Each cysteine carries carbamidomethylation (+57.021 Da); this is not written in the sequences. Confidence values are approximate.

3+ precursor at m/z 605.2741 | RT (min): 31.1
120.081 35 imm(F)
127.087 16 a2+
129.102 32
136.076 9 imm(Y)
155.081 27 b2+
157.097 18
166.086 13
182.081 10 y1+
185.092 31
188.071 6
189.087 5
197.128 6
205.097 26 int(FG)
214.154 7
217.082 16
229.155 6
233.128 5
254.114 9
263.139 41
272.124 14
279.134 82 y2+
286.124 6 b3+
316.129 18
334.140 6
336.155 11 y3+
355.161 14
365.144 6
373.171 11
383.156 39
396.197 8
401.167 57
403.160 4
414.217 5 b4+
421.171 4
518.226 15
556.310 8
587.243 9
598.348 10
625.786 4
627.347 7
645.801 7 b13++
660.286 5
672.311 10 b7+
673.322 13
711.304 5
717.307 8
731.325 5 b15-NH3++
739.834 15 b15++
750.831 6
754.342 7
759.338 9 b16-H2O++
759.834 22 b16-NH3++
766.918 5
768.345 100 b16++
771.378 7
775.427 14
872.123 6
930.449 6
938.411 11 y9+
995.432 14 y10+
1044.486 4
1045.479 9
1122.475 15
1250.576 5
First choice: GPMKSGNFGGSRNMGGPY
Probability correct: 99%
Alternative assignments: none in contention
Elemental formula: C76H116N24O24S2 | Theoretical neutral mass: 1812.8036 Da | Bond coverage: 10 of 17 | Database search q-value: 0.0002 | From protein: Heterogeneous nuclear ribonucleoproteins A2/B1 (HNRNPA2B1, P22626) | Protein positions: 314-331 | Species: Homo sapiens

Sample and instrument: Sample from Homo sapiens. Recorded for this sample: strain: HEK 293T; extract: chymotrypsin digest. Proteins were cut into peptides with chymotrypsin. Note that the data were acquired on Q Exactive with HCD fragmentation.